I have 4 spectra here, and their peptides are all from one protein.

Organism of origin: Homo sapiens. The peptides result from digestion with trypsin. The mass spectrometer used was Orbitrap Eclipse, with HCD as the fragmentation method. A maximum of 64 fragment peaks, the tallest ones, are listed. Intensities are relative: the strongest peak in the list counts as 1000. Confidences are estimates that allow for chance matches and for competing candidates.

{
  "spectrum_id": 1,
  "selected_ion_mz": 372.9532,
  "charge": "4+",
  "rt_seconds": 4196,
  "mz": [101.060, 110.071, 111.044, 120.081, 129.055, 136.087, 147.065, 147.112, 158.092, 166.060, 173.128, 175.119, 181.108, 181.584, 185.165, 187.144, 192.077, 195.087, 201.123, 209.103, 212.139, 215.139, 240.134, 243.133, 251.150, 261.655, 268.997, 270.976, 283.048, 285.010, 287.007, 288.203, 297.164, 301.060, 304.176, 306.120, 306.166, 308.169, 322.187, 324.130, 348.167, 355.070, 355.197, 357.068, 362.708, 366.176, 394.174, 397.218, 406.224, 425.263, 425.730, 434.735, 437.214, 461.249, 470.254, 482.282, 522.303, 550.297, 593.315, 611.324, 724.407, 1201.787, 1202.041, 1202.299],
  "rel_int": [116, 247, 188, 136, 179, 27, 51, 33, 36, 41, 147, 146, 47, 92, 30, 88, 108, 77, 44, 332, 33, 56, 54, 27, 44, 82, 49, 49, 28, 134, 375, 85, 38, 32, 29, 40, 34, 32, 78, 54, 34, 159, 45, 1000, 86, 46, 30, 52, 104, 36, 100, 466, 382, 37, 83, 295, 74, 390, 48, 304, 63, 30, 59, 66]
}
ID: AHLDIAGSLEGHLR
ID confidence: high, 99%
Assignments:
110.07 → imm H
158.09 → y1-NH3
173.13 → int SL-CO
175.12 → y1
181.11 → a2
195.09 → int GH
201.12 → int SL
209.10 → b2
215.14 → int LE-CO
243.13 → int LE
251.15 → int HL
288.20 → y2
297.16 → y5-H2O^2
304.18 → b3-H2O
306.12 → int EGH-H2O
306.17 → y5^2
308.17 → int GHL
322.19 → b3
324.13 → int EGH
362.71 → y6^2
366.18 → int HLD
397.22 → y7-H2O^2
406.22 → y7^2
425.26 → y3
425.73 → y8-H2O^2
434.74 → y8^2
437.21 → b4
461.25 → y9-H2O^2
470.25 → y9^2
482.28 → y4
522.30 → a5
550.30 → b5
593.32 → y5-H2O
611.32 → y5
724.41 → y6

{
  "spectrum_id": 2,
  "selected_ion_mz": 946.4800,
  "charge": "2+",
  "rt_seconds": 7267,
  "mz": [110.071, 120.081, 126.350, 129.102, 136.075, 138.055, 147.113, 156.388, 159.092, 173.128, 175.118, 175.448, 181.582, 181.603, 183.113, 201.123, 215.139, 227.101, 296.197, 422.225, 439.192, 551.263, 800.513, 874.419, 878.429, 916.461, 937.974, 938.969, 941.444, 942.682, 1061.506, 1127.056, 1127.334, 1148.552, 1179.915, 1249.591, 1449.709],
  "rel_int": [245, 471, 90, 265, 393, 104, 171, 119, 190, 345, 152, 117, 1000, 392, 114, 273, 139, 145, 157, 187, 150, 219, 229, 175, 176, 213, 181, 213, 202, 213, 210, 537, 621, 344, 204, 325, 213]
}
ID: LSLESLTSYFSIESSTK
ID confidence: high, 99%
Assignments:
120.08 → imm F
129.10 → y1-H2O
136.08 → imm Y
147.11 → y1
173.13 → a2
183.11 → b2-H2O
201.12 → b2
296.20 → b3-H2O
422.23 → y4
551.26 → y5
937.97 → precursor-NH3^2
1061.51 → y9
1148.55 → y10
1249.59 → y11
1449.71 → y13

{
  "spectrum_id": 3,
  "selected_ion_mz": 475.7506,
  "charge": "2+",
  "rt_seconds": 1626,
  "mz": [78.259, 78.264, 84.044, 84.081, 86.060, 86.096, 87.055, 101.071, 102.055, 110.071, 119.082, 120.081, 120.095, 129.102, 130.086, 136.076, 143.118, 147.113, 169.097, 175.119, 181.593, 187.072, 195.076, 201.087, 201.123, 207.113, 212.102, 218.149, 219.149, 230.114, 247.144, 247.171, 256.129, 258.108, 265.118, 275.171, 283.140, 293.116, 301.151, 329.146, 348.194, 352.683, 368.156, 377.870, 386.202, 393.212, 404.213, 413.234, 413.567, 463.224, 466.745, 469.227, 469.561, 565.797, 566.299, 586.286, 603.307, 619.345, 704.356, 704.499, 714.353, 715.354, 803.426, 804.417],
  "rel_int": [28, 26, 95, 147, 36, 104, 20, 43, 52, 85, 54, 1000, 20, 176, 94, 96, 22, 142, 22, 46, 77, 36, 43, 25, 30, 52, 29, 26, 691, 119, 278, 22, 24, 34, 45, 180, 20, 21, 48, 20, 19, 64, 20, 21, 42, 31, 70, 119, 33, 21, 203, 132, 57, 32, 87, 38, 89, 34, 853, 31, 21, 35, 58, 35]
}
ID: FVTQAEGAK
ID confidence: high, 99%
Assignments:
84.04 → imm E-H2O
84.08 → imm K-NH3
101.07 → imm Q
102.06 → imm E
120.08 → imm F
129.10 → y1-H2O
130.09 → y1-NH3
147.11 → y1
187.07 → int EG
201.09 → int AE
201.12 → y2-NH3
212.10 → int TQ-H2O
218.15 → y2
219.15 → a2
230.11 → int TQ
247.14 → b2
258.11 → int AEG
275.17 → y3
283.14 → int TQA-H2O
301.15 → int TQA
329.15 → int QAE
348.19 → b3
352.68 → y7^2
386.20 → y4-H2O
393.21 → y8-H2O^2
404.21 → y4
466.75 → precursor-H2O^2
586.29 → y6-NH3
603.31 → y6
704.36 → y7
803.43 → y8

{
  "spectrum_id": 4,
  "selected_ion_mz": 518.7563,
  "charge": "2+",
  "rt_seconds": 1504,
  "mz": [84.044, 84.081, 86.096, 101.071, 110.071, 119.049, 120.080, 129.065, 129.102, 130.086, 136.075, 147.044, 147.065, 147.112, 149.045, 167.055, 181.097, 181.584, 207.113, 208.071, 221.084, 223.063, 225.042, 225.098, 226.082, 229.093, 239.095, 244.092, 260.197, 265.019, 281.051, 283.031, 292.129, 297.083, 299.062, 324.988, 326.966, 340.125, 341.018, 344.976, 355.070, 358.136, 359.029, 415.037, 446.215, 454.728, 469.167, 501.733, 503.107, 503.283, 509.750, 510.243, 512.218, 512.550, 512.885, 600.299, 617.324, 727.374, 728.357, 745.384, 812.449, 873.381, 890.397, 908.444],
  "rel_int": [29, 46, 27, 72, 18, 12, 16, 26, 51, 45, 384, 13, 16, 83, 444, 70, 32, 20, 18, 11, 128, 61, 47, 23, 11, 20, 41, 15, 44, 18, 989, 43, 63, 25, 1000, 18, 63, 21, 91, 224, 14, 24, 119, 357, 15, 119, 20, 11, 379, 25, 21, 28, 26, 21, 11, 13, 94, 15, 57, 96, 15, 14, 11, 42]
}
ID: GAYQNNEIK
ID confidence: high, 99%
Assignments:
84.04 → imm E-H2O
84.08 → imm K-NH3
86.10 → imm L/I
101.07 → a2
129.07 → b2
129.10 → y1-H2O
130.09 → y1-NH3
136.08 → imm Y
147.11 → y1
260.20 → y2
292.13 → b3
340.13 → int NNE-H2O
358.14 → int NNE
446.22 → y7-NH3^2
454.73 → y7^2
503.28 → y4
509.75 → precursor-H2O^2
510.24 → precursor-NH3^2
600.30 → y5-NH3
617.32 → y5
727.37 → y6-H2O
728.36 → y6-NH3
745.38 → y6
873.38 → b8-NH3
890.40 → b8
908.44 → y7

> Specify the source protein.
Apolipoprotein B-100 (APOB, P04114).